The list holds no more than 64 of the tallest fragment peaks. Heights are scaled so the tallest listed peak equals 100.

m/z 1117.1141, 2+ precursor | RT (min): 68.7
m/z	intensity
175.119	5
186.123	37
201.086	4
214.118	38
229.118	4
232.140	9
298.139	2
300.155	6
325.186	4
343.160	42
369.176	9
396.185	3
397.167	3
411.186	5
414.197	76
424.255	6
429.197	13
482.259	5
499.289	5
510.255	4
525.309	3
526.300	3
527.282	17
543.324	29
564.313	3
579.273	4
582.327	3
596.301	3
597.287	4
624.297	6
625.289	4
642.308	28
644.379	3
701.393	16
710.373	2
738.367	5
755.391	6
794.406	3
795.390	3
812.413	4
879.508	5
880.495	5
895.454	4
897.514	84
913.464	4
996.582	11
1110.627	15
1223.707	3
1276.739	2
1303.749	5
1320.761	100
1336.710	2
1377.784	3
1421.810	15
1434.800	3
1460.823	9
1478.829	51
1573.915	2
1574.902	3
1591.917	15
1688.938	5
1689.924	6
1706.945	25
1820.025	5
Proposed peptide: [Carbamidomethyl]-GVEAIDLGTPINVPVGTPTLGR
Match confidence: 45%
Could also be: GVE[Carbamidomethyl]AIDLGTPINVPVGTPTLGR 5%; other 50%
Too few site-determining ions to place the modification firmly.
Precursor neutral mass: 2232.214 Da
Assigned peaks (top candidate):
175.119	5	y1
186.123	37	a2
201.086	4	internal EA
214.118	38	b2
229.118	4	internal VE
232.140	9	y2
298.139	2	?
300.155	6	internal VEA
325.186	4	internal PIN
343.160	42	b3
369.176	9	?
396.185	3	b4-18
397.167	3	?
411.186	5	?
414.197	76	b4
424.255	6	internal PINV
429.197	13	internal EAID
482.259	5	?
499.289	5	a5
510.255	4	?
525.309	3	y5-18
526.300	3	y5-17
527.282	17	b5
543.324	29	y5
564.313	3	?
579.273	4	?
582.327	3	?
596.301	3	?
597.287	4	?
624.297	6	b6-18
625.289	4	?
642.308	28	b6
644.379	3	?
701.393	16	y7
710.373	2	?
738.367	5	?
755.391	6	b7
794.406	3	b8-18
795.390	3	?
812.413	4	b8
879.508	5	y9-18
880.495	5	y9-17
895.454	4	b9-18
897.514	84	y9
913.464	4	b9
996.582	11	y10
1110.627	15	y11
1223.707	3	y12
1276.739	2	?
1303.749	5	?
1320.761	100	y13
1336.710	2	b13
1377.784	3	?
1421.810	15	y14
1434.800	3	?
1460.823	9	y15-18
1478.829	51	y15
1573.915	2	y16-18
1574.902	3	?
1591.917	15	y16
1688.938	5	y17-18
1689.924	6	y17-17
1706.945	25	y17
1820.025	5	y18

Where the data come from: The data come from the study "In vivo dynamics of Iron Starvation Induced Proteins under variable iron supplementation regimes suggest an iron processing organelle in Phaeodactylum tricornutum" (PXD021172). The sample was taken from Phaeodactylum tricornutum. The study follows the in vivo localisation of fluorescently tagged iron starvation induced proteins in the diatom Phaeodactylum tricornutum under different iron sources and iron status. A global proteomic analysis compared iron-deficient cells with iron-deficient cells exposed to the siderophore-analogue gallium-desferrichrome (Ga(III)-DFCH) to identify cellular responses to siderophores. The sample: material: cells. Cleaved with trypsin. The peptides were measured on Q Exactive Plus.